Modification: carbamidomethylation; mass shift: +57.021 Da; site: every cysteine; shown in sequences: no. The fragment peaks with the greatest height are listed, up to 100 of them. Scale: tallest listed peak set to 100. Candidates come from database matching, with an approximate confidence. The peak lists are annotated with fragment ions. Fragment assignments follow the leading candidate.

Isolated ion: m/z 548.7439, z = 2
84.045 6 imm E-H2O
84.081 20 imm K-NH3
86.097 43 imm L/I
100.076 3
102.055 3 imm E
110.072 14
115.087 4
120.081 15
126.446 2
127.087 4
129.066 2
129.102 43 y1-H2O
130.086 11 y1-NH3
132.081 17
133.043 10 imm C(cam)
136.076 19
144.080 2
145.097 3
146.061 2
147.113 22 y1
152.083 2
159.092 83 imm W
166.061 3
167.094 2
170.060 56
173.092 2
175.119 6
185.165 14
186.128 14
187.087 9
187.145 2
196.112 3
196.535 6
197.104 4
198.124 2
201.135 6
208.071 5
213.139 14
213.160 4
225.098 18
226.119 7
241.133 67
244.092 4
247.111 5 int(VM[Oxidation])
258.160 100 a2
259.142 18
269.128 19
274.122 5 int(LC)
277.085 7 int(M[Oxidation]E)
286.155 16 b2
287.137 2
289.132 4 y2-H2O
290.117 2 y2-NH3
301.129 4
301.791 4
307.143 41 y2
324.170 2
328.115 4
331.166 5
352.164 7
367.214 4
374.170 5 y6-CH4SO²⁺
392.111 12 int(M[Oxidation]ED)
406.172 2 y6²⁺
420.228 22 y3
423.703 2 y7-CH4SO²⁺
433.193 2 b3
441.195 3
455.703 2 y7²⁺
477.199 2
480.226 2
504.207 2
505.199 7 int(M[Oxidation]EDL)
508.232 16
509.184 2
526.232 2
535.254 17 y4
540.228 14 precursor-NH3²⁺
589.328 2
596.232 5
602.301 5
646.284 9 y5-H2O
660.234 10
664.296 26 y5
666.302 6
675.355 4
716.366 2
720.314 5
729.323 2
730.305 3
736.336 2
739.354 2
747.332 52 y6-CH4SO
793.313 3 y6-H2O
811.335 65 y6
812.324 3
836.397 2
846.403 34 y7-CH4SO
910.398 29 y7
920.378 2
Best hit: WVM[Oxidation]EDLCK (prob. 99%)
Modified residues: oxidation on M3
Intensity explained: 60%
Bond coverage: 7 of 7
Precursor neutral mass: 1095.473 Da

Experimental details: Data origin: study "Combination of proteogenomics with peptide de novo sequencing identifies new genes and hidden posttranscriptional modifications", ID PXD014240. Biological source: Sordaria macrospora. Experimental condition: strain: R19027 (wild type); genotype: wild type; genome: PRJNA391581; material: mycelium; time: 7 days; medium: BMM liquid medium; method: trypsin digestion, pH 8. Proteolysis: trypsin.